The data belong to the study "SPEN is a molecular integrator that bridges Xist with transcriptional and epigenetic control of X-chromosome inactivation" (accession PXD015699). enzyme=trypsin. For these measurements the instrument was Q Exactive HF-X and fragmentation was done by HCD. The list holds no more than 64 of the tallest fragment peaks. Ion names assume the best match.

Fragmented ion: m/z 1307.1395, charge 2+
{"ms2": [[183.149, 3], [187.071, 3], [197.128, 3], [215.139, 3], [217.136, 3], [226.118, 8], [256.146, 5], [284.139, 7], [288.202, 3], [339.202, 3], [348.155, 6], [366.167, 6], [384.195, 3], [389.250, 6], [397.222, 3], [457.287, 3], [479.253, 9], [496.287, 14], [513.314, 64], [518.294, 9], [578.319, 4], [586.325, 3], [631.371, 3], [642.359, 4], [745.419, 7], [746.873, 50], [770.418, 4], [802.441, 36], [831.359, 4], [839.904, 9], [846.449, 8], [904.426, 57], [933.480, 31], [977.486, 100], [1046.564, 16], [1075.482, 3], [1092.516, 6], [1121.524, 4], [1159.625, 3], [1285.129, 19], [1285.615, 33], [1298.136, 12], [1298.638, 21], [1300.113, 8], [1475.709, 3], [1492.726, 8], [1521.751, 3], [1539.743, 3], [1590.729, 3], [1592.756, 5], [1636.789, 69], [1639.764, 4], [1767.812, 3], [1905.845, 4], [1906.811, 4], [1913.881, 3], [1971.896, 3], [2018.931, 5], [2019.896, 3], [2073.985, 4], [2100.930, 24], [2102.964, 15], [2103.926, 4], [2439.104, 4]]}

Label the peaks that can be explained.
288.202 [y2+] | 513.314 [y4+] | 642.359 [y5+] | 846.449 [y7+] | 977.486 [y8+] | 1092.516 [y9+] | 1492.726 [y12+] | 746.873 [y12++] | 839.904 [y14++] | 904.426 [y15++] | 366.167 [b3+] | 479.253 [b4+] | 578.319 [b5+] | 1121.524 [b10+] | 1521.751 [b13+] | 1636.789 [b14+] | 1767.812 [b15+] | 1971.896 [b17+] | 2100.930 [b18+] | 496.287 [y4-NH3+] | 1075.482 [y9-NH3+] | 1475.709 [y12-NH3+] | 1590.729 [y13-NH3+] | 1905.845 [y16-NH3+] | 2018.931 [y17-NH3+] | 348.155 [b3-H2O+] | 1298.136 [p-H2O++] | 1298.638 [p-NH3++] | 187.071 [int AD] | 226.118 [int PQ] | 339.202 [int PQI]

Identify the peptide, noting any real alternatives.
TTYLVLDEADRMLDMGFEPQIR
P(correct): 99%

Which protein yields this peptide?
Probable ATP-dependent RNA helicase DDX5 (Ddx5, Q61656), residues 242 to 263.